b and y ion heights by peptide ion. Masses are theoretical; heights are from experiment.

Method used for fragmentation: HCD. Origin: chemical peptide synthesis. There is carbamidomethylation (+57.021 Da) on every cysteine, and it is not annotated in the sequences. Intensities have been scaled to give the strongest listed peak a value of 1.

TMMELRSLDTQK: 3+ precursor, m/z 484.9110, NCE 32
147.113 0.21 = y1
233.095 0.19 = b2
275.171 0.04 = y2
376.219 0.19 = y3
480.777 0.17 = y8 2+
491.246 0.03 = y4
545.299 0.19 = y9 2+
604.330 0.01 = y5
610.819 1.00 = y10 2+
676.339 0.23 = y11 2+
691.362 0.03 = y6
960.547 0.02 = y8
1077.507 0.02 = b9
1089.590 0.02 = y9

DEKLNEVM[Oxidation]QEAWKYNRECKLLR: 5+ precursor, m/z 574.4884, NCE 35
175.119 0.48 = y1
187.090 0.03 = b3 2+
201.147 0.01 = y3 2+
245.077 0.16 = b2
288.203 0.06 = y2
300.653 0.02 = b5 2+
345.210 0.03 = y5 2+
365.174 0.10 = b6 2+
373.172 0.06 = b3
401.287 0.05 = y3
414.709 0.01 = b7 2+
417.892 0.03 = y9 3+
460.591 0.06 = y10 3+
486.256 0.15 = b4
487.782 0.03 = y7 2+
522.617 0.06 = y11 3+
529.382 0.02 = y4
544.803 0.15 = y8 2+
546.296 0.14 = y12 3+
589.310 0.12 = y13 3+
600.299 0.16 = b5
626.335 1.00 = y9 2+
631.997 0.10 = y14 3+
681.008 0.45 = y15 3+
684.327 0.01 = b16 3+
689.413 0.04 = y5
690.382 0.39 = y10 2+
714.031 0.04 = y16 3+
729.341 0.27 = b6
783.422 0.29 = y11 2+
818.455 0.03 = y6
818.941 0.34 = y12 2+
828.410 0.03 = b7
875.453 0.04 = y20 3+
883.462 0.28 = y13 2+
947.491 0.10 = y14 2+

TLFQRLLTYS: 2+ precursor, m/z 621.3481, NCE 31
106.050 0.09 = y1
215.139 0.60 = b2
269.113 0.62 = y2
323.687 0.03 = b5 2+
362.207 0.04 = b3
370.161 0.09 = y3
380.229 0.09 = b6 2+
436.771 0.03 = b7 2+
483.245 0.01 = y4
487.295 0.06 = b8 2+
490.266 0.01 = b4
514.282 0.03 = y8 2+
646.367 0.14 = b5
752.430 0.13 = y6
759.451 0.34 = b6
872.535 0.59 = b7
880.489 0.26 = y7
973.583 0.65 = b8
1027.557 1.00 = y8
1136.646 0.07 = b9
1140.641 0.02 = y9

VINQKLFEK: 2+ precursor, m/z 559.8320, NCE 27
147.113 0.15 = y1
213.160 0.28 = b2
276.155 0.08 = y2
327.203 0.05 = b3
423.224 0.12 = y3
453.756 0.63 = y7 2+
455.261 0.04 = b4
510.298 0.53 = y8 2+
536.308 0.13 = y4
583.356 0.03 = b5
664.403 0.14 = y5
696.440 0.08 = b6
792.461 0.13 = y6
843.509 0.06 = b7
906.504 1.00 = y7
972.551 0.08 = b8
1019.588 0.07 = y8

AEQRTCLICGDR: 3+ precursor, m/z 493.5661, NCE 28
175.119 0.08 = y1
201.087 0.15 = b2
254.103 0.10 = y4 2+
290.146 0.01 = y2
310.645 0.06 = y5 2+
347.167 0.17 = y3
373.666 0.11 = b6 2+
430.208 0.11 = b7 2+
485.247 0.03 = b4
486.750 0.02 = b8 2+
507.198 1.00 = y4
575.776 0.11 = y9 2+
586.294 0.03 = b5
620.282 0.37 = y5
639.806 0.93 = y10 2+
704.327 0.19 = y11 2+
733.366 0.09 = y6
746.325 0.19 = b6
859.409 0.35 = b7
893.397 0.02 = y7
972.493 0.06 = b8

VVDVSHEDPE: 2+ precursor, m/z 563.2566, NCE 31
148.060 0.98 = y1
199.144 0.40 = b2
245.113 1.00 = y2
314.171 0.19 = b3
500.271 0.04 = b5
626.242 0.08 = y5
713.274 0.17 = y6
812.342 0.10 = y7
881.400 0.34 = b8
927.369 0.81 = y8
1026.438 0.16 = y9

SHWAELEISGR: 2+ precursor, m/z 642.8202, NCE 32
175.119 0.07 = y1
225.098 1.00 = b2
232.140 0.01 = y2
319.172 0.04 = y3
411.178 0.29 = b3
432.257 0.09 = y4
482.215 0.06 = b4
561.299 0.07 = y5
599.304 0.11 = y10 2+
611.257 0.04 = b5
674.383 0.17 = y6
724.341 0.01 = b6
803.426 0.20 = y7
853.384 0.03 = b7
874.463 0.60 = y8
1060.542 0.96 = y9